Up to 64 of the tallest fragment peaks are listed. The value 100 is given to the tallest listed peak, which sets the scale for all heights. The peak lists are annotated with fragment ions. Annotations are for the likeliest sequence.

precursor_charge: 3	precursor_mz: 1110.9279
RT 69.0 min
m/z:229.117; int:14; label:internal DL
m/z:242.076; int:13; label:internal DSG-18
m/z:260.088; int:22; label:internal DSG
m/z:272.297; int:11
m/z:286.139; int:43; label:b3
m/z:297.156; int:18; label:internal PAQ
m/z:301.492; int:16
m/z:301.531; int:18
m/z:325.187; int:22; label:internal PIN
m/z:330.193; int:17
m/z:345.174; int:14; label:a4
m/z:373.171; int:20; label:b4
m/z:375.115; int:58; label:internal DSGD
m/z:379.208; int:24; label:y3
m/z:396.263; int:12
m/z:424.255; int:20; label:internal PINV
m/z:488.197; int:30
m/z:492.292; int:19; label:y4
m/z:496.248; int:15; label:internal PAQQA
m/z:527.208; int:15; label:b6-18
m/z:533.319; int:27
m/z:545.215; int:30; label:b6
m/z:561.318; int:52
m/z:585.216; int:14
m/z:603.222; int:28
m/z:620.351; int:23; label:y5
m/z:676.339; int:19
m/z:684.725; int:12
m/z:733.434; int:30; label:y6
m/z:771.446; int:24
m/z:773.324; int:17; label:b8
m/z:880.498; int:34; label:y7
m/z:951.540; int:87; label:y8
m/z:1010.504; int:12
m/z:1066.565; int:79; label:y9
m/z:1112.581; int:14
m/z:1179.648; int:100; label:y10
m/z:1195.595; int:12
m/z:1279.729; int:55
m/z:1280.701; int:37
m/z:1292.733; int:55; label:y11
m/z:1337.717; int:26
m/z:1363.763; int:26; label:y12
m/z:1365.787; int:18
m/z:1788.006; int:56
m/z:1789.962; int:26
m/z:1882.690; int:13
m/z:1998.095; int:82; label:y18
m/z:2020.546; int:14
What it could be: {"AVDSGDLDPINVHPLPAQQAILDAFIQLGFR": "confident, 99%"}
Chemical formula: C151H236N40O45
Bond coverage: 15 of 30

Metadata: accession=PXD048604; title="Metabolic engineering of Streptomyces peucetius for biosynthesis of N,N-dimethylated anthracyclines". Sample origin: Streptomyces peucetius subsp. caesius. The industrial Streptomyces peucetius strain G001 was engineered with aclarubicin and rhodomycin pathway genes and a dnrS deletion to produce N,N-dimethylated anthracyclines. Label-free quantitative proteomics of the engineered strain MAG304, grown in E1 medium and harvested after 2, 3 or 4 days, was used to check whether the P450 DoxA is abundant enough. Enzyme used for proteolysis: trypsin. Measured on Q Exactive HF (HCD).